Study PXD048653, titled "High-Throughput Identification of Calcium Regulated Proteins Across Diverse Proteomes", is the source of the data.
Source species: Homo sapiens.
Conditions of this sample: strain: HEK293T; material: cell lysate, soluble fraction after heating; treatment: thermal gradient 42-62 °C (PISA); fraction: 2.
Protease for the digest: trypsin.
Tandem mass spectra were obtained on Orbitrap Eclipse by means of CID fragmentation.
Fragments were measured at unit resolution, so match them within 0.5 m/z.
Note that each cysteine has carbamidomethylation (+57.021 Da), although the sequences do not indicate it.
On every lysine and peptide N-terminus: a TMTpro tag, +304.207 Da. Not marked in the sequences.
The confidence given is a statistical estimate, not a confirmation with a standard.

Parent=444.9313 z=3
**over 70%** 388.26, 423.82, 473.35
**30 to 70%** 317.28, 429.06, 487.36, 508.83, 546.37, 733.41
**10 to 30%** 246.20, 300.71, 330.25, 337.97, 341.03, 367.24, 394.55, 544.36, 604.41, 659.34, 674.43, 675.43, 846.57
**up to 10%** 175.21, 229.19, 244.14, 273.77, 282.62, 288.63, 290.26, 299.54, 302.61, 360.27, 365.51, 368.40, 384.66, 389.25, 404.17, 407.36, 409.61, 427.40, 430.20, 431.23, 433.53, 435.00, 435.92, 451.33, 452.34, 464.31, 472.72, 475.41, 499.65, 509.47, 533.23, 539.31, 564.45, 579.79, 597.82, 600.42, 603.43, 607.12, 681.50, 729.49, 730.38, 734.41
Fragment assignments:
175.21,y1 +R
246.20,y2 +A
317.28,y3 +A
388.26,y4 +A
487.36,y5 +V
244.14,y5++
600.42,y6 +L
300.71,y6++
729.49,y7 +E
365.51,y7++
475.41,b2 +VA
604.41,b3 +E
733.41,b4 +E
367.24,b4++
846.57,b5 +L
423.82,b5++
473.35,b6++ +V
508.83,b7++ +A
544.36,b8++ +A
229.19,y2-NH3
464.31,b6-H2O++
389.25,y4 iso1
734.41,b4 iso1
Assignment: VAEELVAAAR, probability 0.99
Mass error: -1.0 ppm
Explained intensity: 67%
Bonds covered: 8 of 9
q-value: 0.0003
Species: Homo sapiens
Order taken from the database: V1-A2